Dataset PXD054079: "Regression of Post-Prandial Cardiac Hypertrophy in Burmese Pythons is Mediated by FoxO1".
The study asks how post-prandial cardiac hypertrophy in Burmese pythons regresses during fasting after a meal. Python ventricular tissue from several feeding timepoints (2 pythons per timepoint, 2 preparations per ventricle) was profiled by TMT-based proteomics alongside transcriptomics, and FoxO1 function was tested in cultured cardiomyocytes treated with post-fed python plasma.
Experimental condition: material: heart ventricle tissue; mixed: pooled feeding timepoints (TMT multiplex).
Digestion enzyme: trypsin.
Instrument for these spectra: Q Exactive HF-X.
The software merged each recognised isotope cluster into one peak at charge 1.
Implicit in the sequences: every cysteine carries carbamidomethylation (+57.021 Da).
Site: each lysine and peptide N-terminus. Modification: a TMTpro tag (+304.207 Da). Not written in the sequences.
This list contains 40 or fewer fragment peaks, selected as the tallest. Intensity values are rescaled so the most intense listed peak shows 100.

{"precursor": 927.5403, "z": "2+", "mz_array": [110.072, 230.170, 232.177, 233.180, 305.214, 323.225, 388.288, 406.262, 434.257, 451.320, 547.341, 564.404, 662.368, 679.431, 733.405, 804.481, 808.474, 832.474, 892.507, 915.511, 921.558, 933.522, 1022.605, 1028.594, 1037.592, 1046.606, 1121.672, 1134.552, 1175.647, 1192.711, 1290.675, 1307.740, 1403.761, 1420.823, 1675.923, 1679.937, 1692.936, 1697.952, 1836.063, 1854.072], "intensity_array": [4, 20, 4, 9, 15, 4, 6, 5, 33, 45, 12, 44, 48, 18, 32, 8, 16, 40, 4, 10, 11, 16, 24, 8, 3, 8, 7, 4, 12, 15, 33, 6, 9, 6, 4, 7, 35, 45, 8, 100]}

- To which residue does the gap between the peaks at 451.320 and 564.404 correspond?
  Gap of 113.084 observed, consistent with residue mass 113.084 for leucine or isoleucine (L/I).

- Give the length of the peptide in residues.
  It has 11 residues.

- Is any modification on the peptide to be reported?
  Negative.

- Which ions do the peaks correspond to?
  intact tag 305.21, a1 406.26, b1 434.26, y1 451.32, b2 547.34, y2 564.40, b3 662.37, y3 679.43, b4 733.41, a5 804.48, y4 808.47, b5 832.47, b6-H2O 915.51, y5 921.56, b6 933.52, y6 1022.61, b7-H2O 1028.59, b7 1046.61, y7 1121.67, b8 1175.65, y8 1192.71, b9 1290.68, y9 1307.74, b10 1403.76, y10 1420.82, prec 1854.07

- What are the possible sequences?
  ELDAVTLEDIK
P(correct): 0.99
Also possible: nothing close